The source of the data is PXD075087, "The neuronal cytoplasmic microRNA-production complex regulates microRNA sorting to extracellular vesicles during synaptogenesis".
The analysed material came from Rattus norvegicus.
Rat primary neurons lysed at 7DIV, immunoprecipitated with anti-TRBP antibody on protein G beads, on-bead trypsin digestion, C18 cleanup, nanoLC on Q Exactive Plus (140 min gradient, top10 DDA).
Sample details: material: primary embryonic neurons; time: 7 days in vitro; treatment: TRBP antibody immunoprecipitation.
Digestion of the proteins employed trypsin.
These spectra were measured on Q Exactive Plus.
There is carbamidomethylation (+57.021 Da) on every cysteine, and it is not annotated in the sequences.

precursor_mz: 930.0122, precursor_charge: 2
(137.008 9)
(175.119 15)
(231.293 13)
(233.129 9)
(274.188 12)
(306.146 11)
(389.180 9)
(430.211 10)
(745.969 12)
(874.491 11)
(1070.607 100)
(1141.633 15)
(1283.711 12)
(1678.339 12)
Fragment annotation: y1 +R 175.119 | y8 874.491 | y10 +PV 1070.607 | y11 +A 1141.633 | y13 +AA 1283.711 | SFA internal 306.146
Hits:
* ILDSFAAAPVPMSTAVLR - 90%
Modified residues: none
Molecular formula: C84H139N21O24S
Theoretical neutral mass: 1858.0023 Da
Precursor mass error: +4.1 ppm
Cleavages seen: 5 of 17
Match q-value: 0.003
Neutral mass: 1858.010 Da
Residues whose order the peaks leave open: I1-F5, P9-V10, P11-L17